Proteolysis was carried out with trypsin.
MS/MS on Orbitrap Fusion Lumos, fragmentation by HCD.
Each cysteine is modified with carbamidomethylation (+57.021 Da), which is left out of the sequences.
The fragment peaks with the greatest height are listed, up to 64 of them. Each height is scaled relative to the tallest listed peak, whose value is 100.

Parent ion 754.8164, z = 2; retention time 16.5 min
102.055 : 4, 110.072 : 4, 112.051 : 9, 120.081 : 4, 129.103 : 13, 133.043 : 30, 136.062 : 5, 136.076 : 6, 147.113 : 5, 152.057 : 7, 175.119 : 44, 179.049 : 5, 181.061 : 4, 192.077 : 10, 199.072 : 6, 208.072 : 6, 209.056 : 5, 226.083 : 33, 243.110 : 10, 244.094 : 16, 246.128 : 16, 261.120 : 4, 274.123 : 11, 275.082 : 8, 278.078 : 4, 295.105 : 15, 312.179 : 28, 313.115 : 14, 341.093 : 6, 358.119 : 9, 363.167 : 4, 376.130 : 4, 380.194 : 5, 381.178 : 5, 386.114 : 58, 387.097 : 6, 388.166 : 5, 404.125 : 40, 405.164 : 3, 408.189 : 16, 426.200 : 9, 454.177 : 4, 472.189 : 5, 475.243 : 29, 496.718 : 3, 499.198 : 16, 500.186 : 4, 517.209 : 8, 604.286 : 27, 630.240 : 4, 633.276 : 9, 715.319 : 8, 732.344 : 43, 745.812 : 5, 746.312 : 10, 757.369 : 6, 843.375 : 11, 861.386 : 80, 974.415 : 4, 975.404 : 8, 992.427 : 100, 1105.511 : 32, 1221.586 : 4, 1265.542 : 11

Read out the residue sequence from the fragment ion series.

Precursor m/z 754.8164 at 2+ works out to 1507.618 Da neutral mass.

y series, C-terminal end first, starting from the mass of water plus a proton (19.018):
y1 175.119: +156.101 = R
y2 312.179: +137.060 = H
y3 475.243: +163.064 = Y
y4 604.286: +129.043 = E
y5 732.344: +128.058 = Q
y6 861.386: +129.042 = E
y7 992.427: +131.041 = M
y8 1105.511: +113.084 = L/I
y9 1265.542: +160.031 = C(+57.02)
Final y -> MH+: 243.08 = a gap consistent with D + Q, or E + N, or G + W

Reading from the N-terminal end, the b series starts at a proton (1.007):
b2 244.094: +243.087 = a gap consistent with D + Q, or E + N, or G + W
b3 404.125: +160.031 = C(+57.02)
b4 517.209: +113.084 = L/I

These singly charged ions give only part of the sequence: {243.087}CLMEQEYHR. L stands for leucine or isoleucine, which have the same mass.

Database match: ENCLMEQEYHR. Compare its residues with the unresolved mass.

243.087 Da is EN, whose residues add up to 243.086.
Calculated mass 1507.618 Da; observed 1507.618 Da.

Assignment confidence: confident
Fragment ions: 102.06: a1; 110.07: imm H; 133.04: imm C(cam); 136.08: imm Y; 175.12: y1; 226.08: b2-H2O; 244.09: b2; 246.13: CL-CO internal; 274.12: CL internal; 275.08: NC internal; 312.18: y2; 376.13: a3; 386.11: b3-H2O; 387.10: b3-NH3; 388.17: NCL internal; 404.13: b3; 405.16: CLM internal; 475.24: y3; 496.72: y7^2; 499.20: b4-H2O; 500.19: b4-NH3; 517.21: b4; 604.29: y4; 630.24: b5-H2O; 633.28: y9^2; 715.32: y5-NH3; 732.34: y5; 745.81: parent-H2O^2; 746.31: parent-NH3^2; 843.38: y6-H2O; 861.39: y6; 974.42: y7-H2O; 975.40: y7-NH3; 992.43: y7; 1105.51: y8; 1265.54: y9